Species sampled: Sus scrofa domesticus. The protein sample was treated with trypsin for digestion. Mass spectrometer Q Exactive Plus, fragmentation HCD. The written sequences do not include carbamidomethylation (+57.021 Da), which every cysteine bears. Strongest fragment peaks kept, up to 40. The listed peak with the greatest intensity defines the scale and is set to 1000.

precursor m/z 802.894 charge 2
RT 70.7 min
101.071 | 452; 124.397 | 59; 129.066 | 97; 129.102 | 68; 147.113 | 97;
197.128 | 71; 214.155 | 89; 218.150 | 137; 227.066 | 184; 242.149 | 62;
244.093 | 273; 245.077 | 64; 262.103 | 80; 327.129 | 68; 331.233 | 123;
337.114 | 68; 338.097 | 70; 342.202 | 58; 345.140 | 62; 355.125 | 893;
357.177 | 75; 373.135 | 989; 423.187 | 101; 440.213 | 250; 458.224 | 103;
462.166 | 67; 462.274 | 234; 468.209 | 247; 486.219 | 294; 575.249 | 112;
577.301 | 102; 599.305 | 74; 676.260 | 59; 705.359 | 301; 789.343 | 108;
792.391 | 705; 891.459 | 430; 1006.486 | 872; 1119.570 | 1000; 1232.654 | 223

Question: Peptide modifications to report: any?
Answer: No, none.

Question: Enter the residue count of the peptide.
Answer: It contains 15 residues.

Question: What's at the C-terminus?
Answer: It is lysine (K).

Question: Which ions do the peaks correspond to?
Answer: 1119.570 -> y11, 373.135 -> b3, 355.125 -> b3-H2O, 1006.486 -> y10, 792.391 -> y8, 101.071 -> imm. Q, 891.459 -> y9, 705.359 -> y7, 486.219 -> b4, 244.093 -> internal-DQ, 468.209 -> b4-H2O, 462.274 -> y4, 1232.654 -> y12, 227.066 -> b2-H2O, 218.150 -> y2, 331.233 -> y3, 458.224 -> a4, 577.301 -> y5, 147.113 -> y1, 129.066 -> internal-GA, 214.155 -> internal-QI-CO, 357.177 -> internal-DQI, 599.305 -> b5, 129.102 -> y1-H2O, 245.077 -> b2, 345.140 -> a3, 242.149 -> internal-QI, 342.202 -> internal-ILD

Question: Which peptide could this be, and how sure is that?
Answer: EDQILDVSGADMLAK
Estimated probability: 99%
Alternative assignments: none

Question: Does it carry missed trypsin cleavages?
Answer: No missed sites.

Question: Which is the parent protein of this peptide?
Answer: Monoacylglycerol lipase ABHD6 (ABHD6, A0A8D0TUI7), residues 382 to 396; it is shared, with other genes numbering 2.

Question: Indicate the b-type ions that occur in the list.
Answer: b2, b3, b4 and b5.